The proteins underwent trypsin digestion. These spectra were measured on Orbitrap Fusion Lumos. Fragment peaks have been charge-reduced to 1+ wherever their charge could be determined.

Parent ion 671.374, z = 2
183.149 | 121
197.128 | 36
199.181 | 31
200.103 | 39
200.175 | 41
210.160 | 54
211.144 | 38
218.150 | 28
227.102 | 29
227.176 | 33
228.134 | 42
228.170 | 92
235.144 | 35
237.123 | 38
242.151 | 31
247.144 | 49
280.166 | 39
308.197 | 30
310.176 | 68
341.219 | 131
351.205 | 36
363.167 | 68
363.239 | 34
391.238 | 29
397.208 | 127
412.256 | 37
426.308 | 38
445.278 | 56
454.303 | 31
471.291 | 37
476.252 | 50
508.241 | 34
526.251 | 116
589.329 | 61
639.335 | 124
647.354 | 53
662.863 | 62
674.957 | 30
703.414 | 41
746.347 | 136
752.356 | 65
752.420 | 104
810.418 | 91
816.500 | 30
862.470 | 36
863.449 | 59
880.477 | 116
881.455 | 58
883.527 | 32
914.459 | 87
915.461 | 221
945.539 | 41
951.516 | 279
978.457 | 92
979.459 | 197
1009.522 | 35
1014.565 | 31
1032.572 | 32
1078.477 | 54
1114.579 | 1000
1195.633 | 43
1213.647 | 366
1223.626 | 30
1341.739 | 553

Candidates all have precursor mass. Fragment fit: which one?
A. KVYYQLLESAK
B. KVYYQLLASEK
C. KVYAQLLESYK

C fits best.

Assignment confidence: 0.99
Peak identities: 1114.58 is y9+, 1341.74 is prec+, 1213.65 is y10+, 951.52 is y8+, 397.21 is y3+, 639.34 is y5+, 526.25 is y4+, 880.48 is y7+, 752.42 is y6+, 228.17 is b2+, 363.17 is internal YAQ, 310.18 is y2+, 662.86 is prec-NH3++, 863.45 is y7-NH3+, 210.16 is b2-H2O+, 476.25 is internal YAQL, 1195.63 is b10+, 703.41 is b6+, 945.54 is b8+, 200.18 is a2+, 200.10 is internal AQ, 211.14 is b2-NH3+, 862.47 is y7-H2O+, 363.24 is a3+, 508.24 is y4-H2O+, 227.18 is internal LL, 1032.57 is b9+, 242.15 is internal QL, 199.18 is internal LL-CO, 1014.57 is b9-H2O+, 816.50 is b7+, 391.24 is b3+